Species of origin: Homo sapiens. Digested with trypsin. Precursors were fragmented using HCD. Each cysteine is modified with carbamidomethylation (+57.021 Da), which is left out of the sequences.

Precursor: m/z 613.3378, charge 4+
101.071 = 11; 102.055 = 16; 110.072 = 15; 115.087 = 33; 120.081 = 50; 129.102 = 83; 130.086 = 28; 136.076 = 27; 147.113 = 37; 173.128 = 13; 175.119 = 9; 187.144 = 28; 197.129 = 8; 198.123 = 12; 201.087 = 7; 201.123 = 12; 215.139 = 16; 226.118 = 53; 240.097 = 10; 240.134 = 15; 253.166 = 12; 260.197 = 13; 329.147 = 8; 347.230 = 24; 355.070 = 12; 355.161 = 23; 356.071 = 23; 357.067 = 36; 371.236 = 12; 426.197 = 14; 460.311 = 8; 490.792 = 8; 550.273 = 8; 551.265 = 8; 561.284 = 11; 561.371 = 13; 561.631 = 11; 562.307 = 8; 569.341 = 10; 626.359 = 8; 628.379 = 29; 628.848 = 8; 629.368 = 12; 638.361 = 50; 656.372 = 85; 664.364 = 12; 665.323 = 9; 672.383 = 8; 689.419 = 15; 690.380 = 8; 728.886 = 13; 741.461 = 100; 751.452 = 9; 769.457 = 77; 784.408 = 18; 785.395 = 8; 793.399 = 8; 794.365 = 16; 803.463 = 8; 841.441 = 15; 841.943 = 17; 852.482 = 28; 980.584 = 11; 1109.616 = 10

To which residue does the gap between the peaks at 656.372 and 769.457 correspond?
Between the peaks lies a gap of 113.085, matching leucine or isoleucine (L/I), for which the residue mass is 113.084.

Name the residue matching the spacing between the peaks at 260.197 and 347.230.
It works out to 87.033, which fits serine (S) (residue mass 87.032).

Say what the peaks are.
147.113 is y1 +K, 260.197 is y2 +L, 347.230 is y3 +S, 460.311 is y4 +L, 689.419 is y6 +QT, 852.482 is y7 +Y, 980.584 is y8 +K, 490.792 is y8 2+, 1109.616 is y9 +E, 628.848 is y10 2+ +F, 664.364 is y11 2+ +A, 728.886 is y12 2+ +E, 841.441 is y14 2+ +PQ, 569.341 is b5, 656.372 is b6 +S, 769.457 is b7 +L, 562.307 is b10 2+ +PQE, 129.102 is y1-H2O, 130.086 is y1-NH3, 784.408 is y13-NH3 2+, 253.166 is b2-NH3, 638.361 is b6-H2O, 751.452 is b7-H2O, 371.236 is a3, 628.379 is a6, 741.461 is a7, 173.128 is SL-CO internal, 187.144 is TL-CO internal, 197.129 is TL-H2O internal, 198.123 is PQ-CO internal, 201.087 is EA internal, 201.123 is SL internal, 215.139 is TL internal, 226.118 is PQ internal, 329.147 is QEA internal, 355.161 is PQE internal, 426.197 is PQEA internal, 101.071 is imm. Q, 102.055 is imm. E, 120.081 is imm. F, 136.076 is imm. Y, 841.943 is y14 2+ M+1

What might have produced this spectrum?
IRELGSLPQEAFEKYQTLSLK
Confidence in the match: 0.99

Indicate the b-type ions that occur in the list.
b5, b6, b7 and b10.

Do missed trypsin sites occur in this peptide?
Yes; the enzyme missed 2, after R2 and K14.

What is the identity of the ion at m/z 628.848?
m/z 628.848 corresponds to y10 2+, i.e. the last 10 residues (FEKYQTLSLK), charge 2+.

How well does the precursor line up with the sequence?
The error is +0.2 ppm relative to the theoretical m/z of 613.3377.